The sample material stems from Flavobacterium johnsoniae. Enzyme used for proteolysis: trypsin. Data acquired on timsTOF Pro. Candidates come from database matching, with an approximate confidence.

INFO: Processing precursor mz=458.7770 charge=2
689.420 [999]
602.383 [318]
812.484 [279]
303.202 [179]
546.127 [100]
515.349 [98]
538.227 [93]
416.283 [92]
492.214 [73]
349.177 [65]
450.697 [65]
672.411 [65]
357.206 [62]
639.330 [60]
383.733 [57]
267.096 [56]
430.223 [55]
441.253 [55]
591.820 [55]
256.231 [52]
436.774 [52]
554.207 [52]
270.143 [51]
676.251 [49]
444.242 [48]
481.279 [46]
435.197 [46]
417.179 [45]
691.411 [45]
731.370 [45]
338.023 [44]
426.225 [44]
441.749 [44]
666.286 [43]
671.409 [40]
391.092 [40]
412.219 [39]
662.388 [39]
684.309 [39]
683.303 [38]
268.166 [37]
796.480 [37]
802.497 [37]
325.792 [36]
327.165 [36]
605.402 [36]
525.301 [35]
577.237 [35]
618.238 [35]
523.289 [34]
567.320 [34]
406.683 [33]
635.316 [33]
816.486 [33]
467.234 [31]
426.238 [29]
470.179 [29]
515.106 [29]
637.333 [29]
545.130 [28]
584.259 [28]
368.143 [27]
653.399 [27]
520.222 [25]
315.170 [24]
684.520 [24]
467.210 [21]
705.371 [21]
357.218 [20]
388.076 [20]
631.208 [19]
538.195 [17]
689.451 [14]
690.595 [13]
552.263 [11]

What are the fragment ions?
[(689.420, "y7"), (602.383, "y6"), (303.202, "y3"), (515.349, "y5"), (416.283, "y4"), (671.409, "y7-H2O"), (802.497, "y8"), (315.170, "b3")]

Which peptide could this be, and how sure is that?
NLSSVIGVK
Confidence: confident